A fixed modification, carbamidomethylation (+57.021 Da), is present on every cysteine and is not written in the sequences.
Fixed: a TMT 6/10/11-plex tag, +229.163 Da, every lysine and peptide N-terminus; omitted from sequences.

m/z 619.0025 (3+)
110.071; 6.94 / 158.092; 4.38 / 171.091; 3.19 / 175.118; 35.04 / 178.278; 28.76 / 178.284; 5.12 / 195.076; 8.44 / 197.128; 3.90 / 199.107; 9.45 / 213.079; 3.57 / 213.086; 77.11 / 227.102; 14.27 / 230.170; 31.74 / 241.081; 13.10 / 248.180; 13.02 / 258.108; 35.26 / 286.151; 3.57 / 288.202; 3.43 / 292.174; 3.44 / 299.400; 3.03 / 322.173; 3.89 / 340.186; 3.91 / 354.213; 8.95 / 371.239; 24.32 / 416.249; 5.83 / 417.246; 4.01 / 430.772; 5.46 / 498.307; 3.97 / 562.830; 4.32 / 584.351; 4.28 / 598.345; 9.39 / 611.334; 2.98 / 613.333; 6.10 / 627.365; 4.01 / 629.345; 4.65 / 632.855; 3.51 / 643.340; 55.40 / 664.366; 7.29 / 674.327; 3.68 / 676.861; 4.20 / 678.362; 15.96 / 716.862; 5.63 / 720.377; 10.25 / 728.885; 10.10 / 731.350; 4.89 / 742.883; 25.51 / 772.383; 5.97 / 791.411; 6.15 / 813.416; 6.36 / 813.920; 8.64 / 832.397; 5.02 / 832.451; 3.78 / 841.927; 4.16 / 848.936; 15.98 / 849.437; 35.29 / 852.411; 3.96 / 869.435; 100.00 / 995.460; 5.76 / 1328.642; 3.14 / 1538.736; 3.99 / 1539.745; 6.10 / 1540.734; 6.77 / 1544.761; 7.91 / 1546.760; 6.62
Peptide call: WSKYTACEPVR
Match probability: 0.99
Molecular formula: C78[13C]8H133N19[15N]2O22S
Mass error: -0.4 ppm
Backbone bonds with an ion: 10 of 10
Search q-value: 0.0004
From protein: Prothrombin (F2, A0A8C0SEK6)
Termini: one end was not made by the enzyme
Annotation: y_1-NH3 at 158.092 | y_1 at 175.118 | cleaved tag at 230.170 | y_3-NH3 at 354.213 | y_3 at 371.239 | b_1 at 416.249 | b_3^2 at 430.772 | b_5^2 at 562.830 | b_6^2 at 598.345 | y_9^2 at 676.861 | b_7^2 at 678.362 | y_10^2 at 720.377 | y_6 at 731.350 | b_8^2 at 742.883 | b_9^2 at 791.411 | y_7 at 832.397 | y_8 at 995.460

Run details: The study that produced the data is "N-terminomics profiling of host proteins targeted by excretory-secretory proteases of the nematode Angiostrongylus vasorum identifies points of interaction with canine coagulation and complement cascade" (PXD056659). The study's record names Canis lupus familiaris and Angiostrongylus vasorum. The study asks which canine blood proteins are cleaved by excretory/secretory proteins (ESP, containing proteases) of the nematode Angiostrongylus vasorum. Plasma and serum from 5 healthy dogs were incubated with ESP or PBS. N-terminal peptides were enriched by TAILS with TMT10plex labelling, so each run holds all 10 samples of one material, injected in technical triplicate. Conditions of this sample: material: serum; health: healthy; tmt channels: Angiostrongylus vasorum ESP-treated and PBS control, 5 dogs each; extract: post-polymer N-terminal peptides (TAILS). Enzymatic digestion was performed using trypsin. Mass spectrometer: Orbitrap Fusion Lumos. Fragmentation method: HCD.